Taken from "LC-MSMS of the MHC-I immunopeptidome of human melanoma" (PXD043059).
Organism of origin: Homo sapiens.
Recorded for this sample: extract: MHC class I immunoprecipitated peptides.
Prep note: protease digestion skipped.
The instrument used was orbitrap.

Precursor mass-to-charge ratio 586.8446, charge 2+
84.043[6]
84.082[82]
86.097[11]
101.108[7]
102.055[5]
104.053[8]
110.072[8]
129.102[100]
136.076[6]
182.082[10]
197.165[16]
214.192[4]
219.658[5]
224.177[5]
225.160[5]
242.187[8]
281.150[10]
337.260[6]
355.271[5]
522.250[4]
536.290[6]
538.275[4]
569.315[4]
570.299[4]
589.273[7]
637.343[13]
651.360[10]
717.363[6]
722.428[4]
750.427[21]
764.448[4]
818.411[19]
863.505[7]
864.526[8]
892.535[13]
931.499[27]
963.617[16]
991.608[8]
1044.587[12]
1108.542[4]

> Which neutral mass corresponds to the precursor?
From (m/z − 1.00728) × 2 we get 1171.675 Da.

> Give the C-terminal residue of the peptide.
It is tyrosine (Y).

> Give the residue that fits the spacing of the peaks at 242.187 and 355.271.
The peaks are 113.084 apart, matching leucine or isoleucine (L/I) with residue mass 113.084.

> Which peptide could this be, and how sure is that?
KLLTKNGHVY
Probability correct: 0.99
Could also be: none in contention

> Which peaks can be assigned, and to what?
84.08 [immonium K-NH3]; 931.50 [y8]; 818.41 [y7]; 963.62 [a9]; 892.54 [b8]; 1044.59 [y9]; 86.10 [immonium L/I]; 182.08 [y1]; 281.15 [y2]; 110.07 [immonium H]; 991.61 [b9]; 242.19 [b2]; 101.11 [a1]; 589.27 [y5]; 136.08 [immonium Y]; 717.36 [y6]; 337.26 [b3-H2O]; 224.18 [b2-H2O]; 225.16 [b2-NH3]; 355.27 [b3]; 214.19 [a2]

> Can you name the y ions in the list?
y1, y2, y5, y6, y7, y8 and y9.

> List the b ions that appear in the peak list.
b2, b3, b8 and b9.

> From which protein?
FACT complex subunit SSRP1 (SSRP1, Q08945), residues 63 to 72.